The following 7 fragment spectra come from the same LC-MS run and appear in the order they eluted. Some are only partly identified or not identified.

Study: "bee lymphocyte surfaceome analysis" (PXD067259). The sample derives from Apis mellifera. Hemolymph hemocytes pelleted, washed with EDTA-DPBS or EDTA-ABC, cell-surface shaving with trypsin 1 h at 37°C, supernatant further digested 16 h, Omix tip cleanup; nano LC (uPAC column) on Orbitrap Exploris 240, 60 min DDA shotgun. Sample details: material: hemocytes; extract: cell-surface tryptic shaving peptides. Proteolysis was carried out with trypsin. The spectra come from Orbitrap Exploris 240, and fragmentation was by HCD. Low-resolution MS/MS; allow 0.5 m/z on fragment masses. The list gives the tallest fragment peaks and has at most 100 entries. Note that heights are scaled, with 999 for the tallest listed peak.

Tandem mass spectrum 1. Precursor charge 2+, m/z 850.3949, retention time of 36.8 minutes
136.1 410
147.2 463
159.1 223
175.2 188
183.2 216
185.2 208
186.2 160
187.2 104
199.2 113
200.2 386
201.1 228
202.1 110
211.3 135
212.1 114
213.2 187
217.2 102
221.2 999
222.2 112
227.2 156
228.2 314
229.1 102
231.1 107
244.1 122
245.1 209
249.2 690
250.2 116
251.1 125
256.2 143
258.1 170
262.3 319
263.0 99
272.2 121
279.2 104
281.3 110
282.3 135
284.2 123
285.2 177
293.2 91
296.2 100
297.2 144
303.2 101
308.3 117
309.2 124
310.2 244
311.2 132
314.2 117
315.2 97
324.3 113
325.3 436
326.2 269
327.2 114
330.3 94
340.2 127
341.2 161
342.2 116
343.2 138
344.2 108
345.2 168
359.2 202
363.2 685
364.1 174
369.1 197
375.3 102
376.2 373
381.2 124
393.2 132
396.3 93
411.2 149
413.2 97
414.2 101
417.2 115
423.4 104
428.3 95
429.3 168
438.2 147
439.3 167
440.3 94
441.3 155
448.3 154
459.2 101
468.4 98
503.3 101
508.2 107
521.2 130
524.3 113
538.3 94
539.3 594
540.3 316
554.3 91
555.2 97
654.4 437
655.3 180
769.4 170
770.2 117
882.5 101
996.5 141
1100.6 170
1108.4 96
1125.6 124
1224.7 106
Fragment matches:
| m/z | ion |
|---|---|
| 147.2 | y1 +K |
| 262.3 | y2 +D |
| 376.2 | y3 +N |
| 539.3 | y4 +Y |
| 654.4 | y5 +N(deam) |
| 769.4 | y6 +D |
| 882.5 | y7 +L |
| 996.5 | y8 +N |
| 1125.6 | y9 +E |
| 1224.7 | y10 +V |
| 249.2 | b2 +TF |
| 363.2 | b3 +N |
| 245.1 | y2-NH3 |
| 359.2 | y3-NH3 |
| 231.1 | b2-H2O |
| 345.2 | b3-H2O |
| 459.2 | b4-NH3 |
| 221.2 | a2 |
| 136.1 | imm Y |
| 364.1 | b3 13C |
| 655.3 | y5 13C |
Sequences that fit:
1. TFNLVENLDN(deam)YNDK | 0.95
Matched intensity: 37%
Cleavages seen: 12 of 13
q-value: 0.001

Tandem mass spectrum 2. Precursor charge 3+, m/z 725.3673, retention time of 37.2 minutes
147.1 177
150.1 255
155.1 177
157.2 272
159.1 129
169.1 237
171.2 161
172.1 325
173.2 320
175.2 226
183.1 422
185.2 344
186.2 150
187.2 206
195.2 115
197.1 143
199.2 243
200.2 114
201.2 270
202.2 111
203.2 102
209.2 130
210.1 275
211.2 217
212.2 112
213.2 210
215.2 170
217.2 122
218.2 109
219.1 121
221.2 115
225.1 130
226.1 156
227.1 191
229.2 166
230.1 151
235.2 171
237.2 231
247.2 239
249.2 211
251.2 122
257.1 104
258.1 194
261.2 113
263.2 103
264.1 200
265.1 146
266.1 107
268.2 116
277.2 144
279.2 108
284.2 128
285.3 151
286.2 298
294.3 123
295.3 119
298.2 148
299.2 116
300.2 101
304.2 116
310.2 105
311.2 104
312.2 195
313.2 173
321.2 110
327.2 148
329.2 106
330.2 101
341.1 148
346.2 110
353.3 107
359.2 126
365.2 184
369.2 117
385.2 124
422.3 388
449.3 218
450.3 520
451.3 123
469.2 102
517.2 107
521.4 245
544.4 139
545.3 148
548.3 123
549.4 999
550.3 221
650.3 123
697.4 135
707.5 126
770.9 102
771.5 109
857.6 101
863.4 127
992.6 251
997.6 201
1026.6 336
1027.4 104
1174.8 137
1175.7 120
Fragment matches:
| m/z | ion |
|---|---|
| 150.1 | y1 +M |
| 264.1 | y2 +N |
| 321.2 | y3 +G |
| 185.2 | b2 +LA |
| 450.3 | b4 +QH |
| 549.4 | b5 +V |
| 997.6 | b9 |
| 770.9 | b14^2+ |
| 247.2 | y2-NH3 |
| 304.2 | y3-NH3 |
| 157.2 | a2 |
| 285.3 | a3 |
| 521.4 | y5 or a5 |
| 451.3 | b4 13C |
| 550.3 | b5 13C |
Sequences that fit:
1. LAQHVPTLHPTSEELSIGNM | 0.99
Matched intensity: 23%
Cleavages seen: 8 of 19
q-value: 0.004

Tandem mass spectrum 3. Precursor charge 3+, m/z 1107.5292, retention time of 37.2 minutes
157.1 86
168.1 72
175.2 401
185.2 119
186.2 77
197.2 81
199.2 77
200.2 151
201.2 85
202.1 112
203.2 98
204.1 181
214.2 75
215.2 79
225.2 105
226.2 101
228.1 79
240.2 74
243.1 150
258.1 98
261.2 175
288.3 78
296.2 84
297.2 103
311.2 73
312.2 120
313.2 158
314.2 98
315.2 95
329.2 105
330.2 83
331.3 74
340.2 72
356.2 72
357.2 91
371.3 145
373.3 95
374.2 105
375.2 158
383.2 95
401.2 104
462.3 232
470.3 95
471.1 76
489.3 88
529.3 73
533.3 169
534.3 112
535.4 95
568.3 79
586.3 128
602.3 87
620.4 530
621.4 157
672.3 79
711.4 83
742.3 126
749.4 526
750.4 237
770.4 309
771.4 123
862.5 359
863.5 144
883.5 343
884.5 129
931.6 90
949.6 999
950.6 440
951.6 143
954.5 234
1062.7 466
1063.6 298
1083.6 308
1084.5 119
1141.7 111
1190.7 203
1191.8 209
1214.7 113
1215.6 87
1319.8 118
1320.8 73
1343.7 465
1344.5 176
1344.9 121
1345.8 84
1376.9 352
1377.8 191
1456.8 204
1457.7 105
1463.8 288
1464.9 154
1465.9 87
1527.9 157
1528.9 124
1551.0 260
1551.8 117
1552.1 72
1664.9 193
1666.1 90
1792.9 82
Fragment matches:
| m/z | ion |
|---|---|
| 175.2 | y1 +R |
| 288.3 | y2 +L |
| 462.3 | y4 +SS |
| 533.3 | y5 +A |
| 620.4 | y6 +S |
| 749.4 | y7 +E |
| 862.5 | y8 +I |
| 949.6 | y9 +S |
| 1062.7 | y10 +L |
| 1190.7 | y11 +Q |
| 1319.8 | y12 +E |
| 1376.9 | y13 +G |
| 1463.8 | y14 +S |
| 1664.9 | y16 +NS |
| 1792.9 | y17 +Q |
| 770.4 | b7 |
| 883.5 | b8 +I |
| 954.5 | b9 +A |
| 1083.6 | b10 +E |
| 1214.7 | b11 +M |
| 1343.7 | b12 +E |
| 672.3 | b12^2+ |
| 1527.9 | b14 +IA |
| 931.6 | y9-H2O |
| 185.2 | b2-H2O |
| 373.3 | b4-H2O |
| 375.2 | y3 or y7^2+ |
| 1551.0 | y15 or y29-NH3^2+ |
| 621.4 | y6 13C |
| 750.4 | y7 13C |
| 771.4 | b7 13C |
| 863.5 | y8 13C |
| 884.5 | b8 13C |
| 950.6 | y9 13C |
| 1063.6 | y10 13C |
| 1084.5 | b10 13C |
| 1215.6 | b11 13C |
| 1320.8 | y12 13C |
| 1344.5 | b12 13C |
| 1377.8 | y13 13C |
| 1464.9 | y14 13C |
| 1528.9 | b14 13C |
| 1666.1 | y16 13C |
Sequences that fit:
1. TTTSNQHIAEMEIAQNSSGEQLSIESASSLR as its M+1 isotope | 0.99
Matched intensity: 63%
Cleavages seen: 21 of 30
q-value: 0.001

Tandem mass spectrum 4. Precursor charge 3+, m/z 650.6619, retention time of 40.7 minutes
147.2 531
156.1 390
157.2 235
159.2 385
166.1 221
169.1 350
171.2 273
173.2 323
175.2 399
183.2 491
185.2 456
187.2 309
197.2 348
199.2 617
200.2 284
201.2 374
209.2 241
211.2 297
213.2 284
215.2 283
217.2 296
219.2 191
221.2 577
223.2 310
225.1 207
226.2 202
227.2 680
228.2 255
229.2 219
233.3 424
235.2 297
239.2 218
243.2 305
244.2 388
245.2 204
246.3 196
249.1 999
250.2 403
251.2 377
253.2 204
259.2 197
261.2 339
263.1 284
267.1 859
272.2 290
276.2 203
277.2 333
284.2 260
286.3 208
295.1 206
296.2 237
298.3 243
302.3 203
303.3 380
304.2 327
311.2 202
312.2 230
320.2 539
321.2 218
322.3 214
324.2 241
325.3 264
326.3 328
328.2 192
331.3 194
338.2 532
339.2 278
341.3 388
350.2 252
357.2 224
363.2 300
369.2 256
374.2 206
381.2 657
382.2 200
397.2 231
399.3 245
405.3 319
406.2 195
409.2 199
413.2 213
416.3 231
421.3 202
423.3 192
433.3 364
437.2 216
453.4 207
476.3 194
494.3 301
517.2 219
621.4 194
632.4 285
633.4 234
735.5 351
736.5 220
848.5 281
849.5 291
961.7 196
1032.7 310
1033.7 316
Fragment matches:
| m/z | ion |
|---|---|
| 156.1 | y1 +H |
| 227.2 | y2 +A |
| 326.3 | y3 +V |
| 453.4 | y8^2+ |
| 244.2 | b2 +NE |
| 381.2 | b3 +H |
| 494.3 | b4 +I |
| 296.2 | b5^2+ +P |
| 209.2 | y2-H2O |
| 421.3 | y4-H2O |
| 476.3 | b4-H2O |
| 382.2 | b3 13C |
Sequences that fit:
1. NEHIPEPVESIEHIVAH | 0.65

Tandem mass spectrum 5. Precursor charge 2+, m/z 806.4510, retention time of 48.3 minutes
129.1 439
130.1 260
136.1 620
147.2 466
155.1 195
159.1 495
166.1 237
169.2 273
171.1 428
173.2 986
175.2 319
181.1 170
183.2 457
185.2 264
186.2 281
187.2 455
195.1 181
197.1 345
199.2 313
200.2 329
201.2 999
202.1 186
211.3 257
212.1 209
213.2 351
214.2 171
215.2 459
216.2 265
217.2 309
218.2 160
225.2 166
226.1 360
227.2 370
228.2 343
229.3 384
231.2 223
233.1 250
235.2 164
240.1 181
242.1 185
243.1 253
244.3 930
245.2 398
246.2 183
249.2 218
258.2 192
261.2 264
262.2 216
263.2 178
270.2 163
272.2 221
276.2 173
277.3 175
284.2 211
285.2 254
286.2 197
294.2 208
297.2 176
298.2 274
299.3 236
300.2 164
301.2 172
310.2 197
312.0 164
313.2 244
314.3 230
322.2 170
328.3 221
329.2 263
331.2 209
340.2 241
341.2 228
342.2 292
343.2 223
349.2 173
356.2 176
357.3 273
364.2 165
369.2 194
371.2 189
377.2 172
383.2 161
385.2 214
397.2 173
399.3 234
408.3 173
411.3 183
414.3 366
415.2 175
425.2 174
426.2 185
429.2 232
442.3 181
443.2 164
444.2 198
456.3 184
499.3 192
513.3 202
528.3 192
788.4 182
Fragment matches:
| m/z | ion |
|---|---|
| 147.2 | y1 +K |
| 244.3 | y2 +P |
| 357.3 | y3 +I |
| 414.3 | y4 +G |
| 201.2 | b2 +SL |
| 429.2 | b4 +LD |
| 129.1 | y1-H2O |
| 226.1 | y2-H2O |
| 183.2 | b2-H2O |
| 411.3 | b4-H2O |
| 173.2 | a2 |
Sequences that fit:
1. SLLDGTGIDVNIGIPK | 0.99
Matched intensity: 21%
Cleavages seen: 6 of 15
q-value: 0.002

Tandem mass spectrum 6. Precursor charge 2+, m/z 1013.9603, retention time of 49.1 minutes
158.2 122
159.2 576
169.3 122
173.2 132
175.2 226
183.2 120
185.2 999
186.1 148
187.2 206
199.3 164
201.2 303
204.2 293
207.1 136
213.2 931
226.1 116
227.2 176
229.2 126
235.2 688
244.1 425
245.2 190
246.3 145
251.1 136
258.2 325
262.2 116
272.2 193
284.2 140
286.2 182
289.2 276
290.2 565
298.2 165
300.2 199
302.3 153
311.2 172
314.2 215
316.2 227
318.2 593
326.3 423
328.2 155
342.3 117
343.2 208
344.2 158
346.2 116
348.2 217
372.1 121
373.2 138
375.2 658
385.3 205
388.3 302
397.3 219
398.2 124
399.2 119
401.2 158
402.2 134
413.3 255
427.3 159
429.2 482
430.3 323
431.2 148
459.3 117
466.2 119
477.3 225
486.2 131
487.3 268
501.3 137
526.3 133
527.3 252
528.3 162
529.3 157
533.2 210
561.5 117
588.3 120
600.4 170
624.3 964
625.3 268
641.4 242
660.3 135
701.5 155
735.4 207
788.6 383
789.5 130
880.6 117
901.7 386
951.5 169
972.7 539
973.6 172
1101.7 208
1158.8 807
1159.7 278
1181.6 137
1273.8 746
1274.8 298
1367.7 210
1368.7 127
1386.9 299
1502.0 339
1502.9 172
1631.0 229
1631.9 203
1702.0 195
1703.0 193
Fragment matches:
| m/z | ion |
|---|---|
| 527.3 | y4 |
| 624.3 | y5 +P |
| 880.6 | y8 +GAQ |
| 951.5 | y9 +A |
| 1181.6 | y11 +TE |
| 1367.7 | y12 +W |
| 318.2 | b2 +MW |
| 375.2 | b3 +G |
| 561.5 | b4 +W |
| 660.3 | b5 +V |
| 372.1 | y3-H2O |
| 735.4 | y6-NH3 |
| 300.2 | b2-H2O |
| 290.2 | a2 |
| 533.2 | a4 |
| 159.2 | imm W |
| 625.3 | y5 13C |
| 1368.7 | y12 13C |
Sequences that fit:
1. MWGWVWTEAGAQPHIEE | 0.99
Matched intensity: 22%
Cleavages seen: 9 of 16
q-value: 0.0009

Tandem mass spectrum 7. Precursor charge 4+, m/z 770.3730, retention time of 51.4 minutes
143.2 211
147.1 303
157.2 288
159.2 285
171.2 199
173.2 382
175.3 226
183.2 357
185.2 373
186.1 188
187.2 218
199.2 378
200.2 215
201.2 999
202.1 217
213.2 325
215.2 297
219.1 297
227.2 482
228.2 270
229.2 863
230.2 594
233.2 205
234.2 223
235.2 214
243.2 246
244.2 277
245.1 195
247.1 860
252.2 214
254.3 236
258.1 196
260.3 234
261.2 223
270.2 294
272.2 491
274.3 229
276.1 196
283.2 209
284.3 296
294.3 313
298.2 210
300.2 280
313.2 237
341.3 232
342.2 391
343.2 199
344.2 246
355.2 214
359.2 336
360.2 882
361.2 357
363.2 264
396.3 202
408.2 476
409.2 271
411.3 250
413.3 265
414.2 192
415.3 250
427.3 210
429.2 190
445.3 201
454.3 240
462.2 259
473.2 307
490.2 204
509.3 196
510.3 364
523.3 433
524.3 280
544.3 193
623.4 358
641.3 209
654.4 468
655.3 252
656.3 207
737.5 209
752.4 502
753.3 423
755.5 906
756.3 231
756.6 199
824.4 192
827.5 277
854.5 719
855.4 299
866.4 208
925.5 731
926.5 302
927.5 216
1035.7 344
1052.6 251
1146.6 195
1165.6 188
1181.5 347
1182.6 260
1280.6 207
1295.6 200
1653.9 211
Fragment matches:
| m/z | ion |
|---|---|
| 147.1 | y1 +K |
| 294.3 | y2 +F |
| 408.2 | y3 +N |
| 523.3 | y4 +D |
| 654.4 | y5 +M |
| 755.5 | y6 +T |
| 854.5 | y7 +V |
| 925.5 | y8 +A |
| 247.1 | b2 +MD |
| 360.2 | b3 +L |
| 473.2 | b4 +I |
| 1653.9 | b14 |
| 827.5 | b14^2+ |
| 342.2 | b3-H2O |
| 219.1 | a2 |
| 445.3 | a4 |
| 655.3 | y5 13C |
| 756.3 | y6 13C |
| 855.4 | y7 13C |
| 926.5 | y8 13C |
Sequences that fit:
1. MDLIDLEEEHIDAEVLSSLAVTMDNFK as its M+1 isotope | 0.99
Matched intensity: 28%
Cleavages seen: 12 of 26
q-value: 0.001